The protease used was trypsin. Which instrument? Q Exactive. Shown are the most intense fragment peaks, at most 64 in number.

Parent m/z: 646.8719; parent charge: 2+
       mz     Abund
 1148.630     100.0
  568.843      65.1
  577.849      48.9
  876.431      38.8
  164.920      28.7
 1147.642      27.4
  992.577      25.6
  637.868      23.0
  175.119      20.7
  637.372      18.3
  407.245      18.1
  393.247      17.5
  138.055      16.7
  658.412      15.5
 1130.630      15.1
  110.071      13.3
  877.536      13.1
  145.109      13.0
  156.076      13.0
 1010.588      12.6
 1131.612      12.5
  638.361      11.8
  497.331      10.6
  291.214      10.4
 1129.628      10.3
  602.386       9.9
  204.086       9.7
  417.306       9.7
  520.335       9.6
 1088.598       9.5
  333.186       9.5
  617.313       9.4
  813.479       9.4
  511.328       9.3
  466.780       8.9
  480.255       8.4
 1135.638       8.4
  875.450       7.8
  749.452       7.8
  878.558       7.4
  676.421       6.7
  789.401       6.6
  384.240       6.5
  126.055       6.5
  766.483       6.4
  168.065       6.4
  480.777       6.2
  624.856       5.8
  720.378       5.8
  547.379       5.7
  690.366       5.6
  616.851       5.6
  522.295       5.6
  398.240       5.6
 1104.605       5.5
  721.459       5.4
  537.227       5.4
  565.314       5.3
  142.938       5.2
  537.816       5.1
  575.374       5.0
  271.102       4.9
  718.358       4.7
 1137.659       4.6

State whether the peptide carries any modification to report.
Yes, the peptide has an iTRAQ 4-plex tag on the N-terminus and an iTRAQ 4-plex tag on K1.

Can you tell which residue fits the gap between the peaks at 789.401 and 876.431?
A difference of 87.030 is observed; it matches serine (S), residue mass 87.032.

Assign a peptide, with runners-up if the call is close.
[iTRAQ4plex]-K[iTRAQ4plex]SATHFTGR
Estimated confidence: secure

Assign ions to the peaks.
175.119	y1
333.186	y3
480.255	y4
617.313	y5
718.358	y6
789.401	y7
876.431	y8
417.306	b1
575.374	b3
676.421	b4
813.479	b5
407.245	b5++
480.777	b6++
658.412	b4-H2O
398.240	b5-H2O++
522.295	b7-H2O++
547.379	a3
637.868	parent-H2O++
638.361	parent-NH3++
110.071	imm H
145.109	tag ion

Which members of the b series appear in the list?
b1, b3, b4, b5 and b6.

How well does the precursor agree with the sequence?
Taking 646.8693 as the calculated m/z, the error equals +4.0 ppm.